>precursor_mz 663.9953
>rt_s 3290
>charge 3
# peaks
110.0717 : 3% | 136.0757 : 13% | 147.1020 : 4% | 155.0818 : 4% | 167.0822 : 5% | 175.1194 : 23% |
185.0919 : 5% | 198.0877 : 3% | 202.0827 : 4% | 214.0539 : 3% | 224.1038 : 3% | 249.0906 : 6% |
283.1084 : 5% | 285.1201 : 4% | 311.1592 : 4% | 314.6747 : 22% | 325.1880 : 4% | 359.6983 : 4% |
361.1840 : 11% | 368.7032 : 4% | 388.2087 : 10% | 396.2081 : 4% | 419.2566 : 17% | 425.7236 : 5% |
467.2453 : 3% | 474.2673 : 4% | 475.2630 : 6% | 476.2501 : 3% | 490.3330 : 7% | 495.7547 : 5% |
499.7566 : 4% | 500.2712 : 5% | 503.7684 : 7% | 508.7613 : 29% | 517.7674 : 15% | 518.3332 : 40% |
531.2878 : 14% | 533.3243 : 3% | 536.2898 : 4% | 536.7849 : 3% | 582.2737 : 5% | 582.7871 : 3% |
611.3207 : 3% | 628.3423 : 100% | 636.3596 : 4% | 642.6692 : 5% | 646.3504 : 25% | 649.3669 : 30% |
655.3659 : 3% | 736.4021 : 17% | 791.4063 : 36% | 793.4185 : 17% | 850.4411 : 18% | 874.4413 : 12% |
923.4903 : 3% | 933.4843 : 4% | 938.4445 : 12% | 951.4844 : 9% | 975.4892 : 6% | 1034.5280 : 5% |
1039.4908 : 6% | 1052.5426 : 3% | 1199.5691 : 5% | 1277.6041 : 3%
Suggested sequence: [+304.2071]-NVMSGGTTM[+15.9949]YPGIADR, confident
Modifications: a TMTpro tag on the N-terminus and oxidation on M9
Chemical formula: C77[13C]7H137N21[15N]2O28S2
Calculated mass: 1988.9620 Da
Bond coverage: 14 of 15
Protein match: Actin, alpha skeletal muscle (ACTA1, P68133)
Position in protein: 299-314
Neutral mass: 1988.964 Da
Specificity: one end was not made by the enzyme
Peak identities: 136.08 (immonium Y), 155.08 (int(PG)), 175.12 (y1), 202.08 (int(SGG)), 249.09 (int(TM[+15.9949])), 314.67 (y6^2), 361.18 (y3), 396.21 (y7^2), 419.26 (b1), 474.27 (y4), 490.33 (a2), 518.33 (b2), 531.29 (y5), 611.32 (y6-NH3), 628.34 (y6), 642.67 (precursor-CH4SO^3), 649.37 (b3), 736.40 (b4), 791.41 (y7), 793.42 (b5), 850.44 (b6), 874.44 (y8-CH4SO), 923.49 (a7), 933.48 (b7-H2O), 938.44 (y8), 951.48 (b7), 975.49 (y9-CH4SO), 1034.53 (b8-H2O), 1039.49 (y9), 1052.54 (b8), 1199.57 (b9), 1277.60 (y13-CH4SO)

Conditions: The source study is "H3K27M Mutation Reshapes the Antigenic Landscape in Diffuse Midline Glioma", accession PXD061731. Sample from Homo sapiens. The sample: strain: BT245; material: cells; genotype: H3K27M mutant (parental); health: diffuse midline glioma, H3K27-altered; treatment: untreated; medium: tumour stem medium; extract: HLA class I immunoprecipitation (W6/32). The protease here was trypsin. Instrument: Orbitrap Exploris 480, HCD.